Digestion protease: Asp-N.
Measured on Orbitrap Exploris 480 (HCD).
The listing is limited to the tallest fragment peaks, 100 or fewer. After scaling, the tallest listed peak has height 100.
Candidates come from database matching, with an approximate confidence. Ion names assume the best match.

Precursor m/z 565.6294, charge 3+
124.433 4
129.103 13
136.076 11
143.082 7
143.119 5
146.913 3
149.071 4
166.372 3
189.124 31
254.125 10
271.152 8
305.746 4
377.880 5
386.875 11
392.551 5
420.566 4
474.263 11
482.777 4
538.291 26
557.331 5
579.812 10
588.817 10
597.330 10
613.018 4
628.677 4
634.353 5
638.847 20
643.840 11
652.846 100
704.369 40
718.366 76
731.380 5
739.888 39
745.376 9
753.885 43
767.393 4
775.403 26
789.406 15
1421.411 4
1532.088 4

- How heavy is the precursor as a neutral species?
  Subtract 1.00728 from the m/z and multiply the result by 3: 1693.866 Da.

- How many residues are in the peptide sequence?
  A total of 16 residues.

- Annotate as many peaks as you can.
  189.12 y2 +AV | 271.15 b2 +NR | 474.26 b9++ | 538.29 b10++ +Q | 588.82 b11++ +T | 652.85 b12++ +Q | 718.37 b13++ +M | 753.89 b14++ +A | 789.41 b15++ +A | 254.13 b2-NH3 | 579.81 b11-H2O++ | 643.84 b12-H2O++ | 745.38 b14-NH3++ | 143.08 internal AA

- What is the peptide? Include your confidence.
  1. NRPPARPSAQTQMAAV, probability 99%

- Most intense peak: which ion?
  The peak at m/z 652.846 comes from b12++, that is, the first 12 residues (NRPPARPSAQTQ), charge 2+.

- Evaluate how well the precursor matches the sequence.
  By calculation the m/z is 565.6300, which means an error of -1.1 ppm.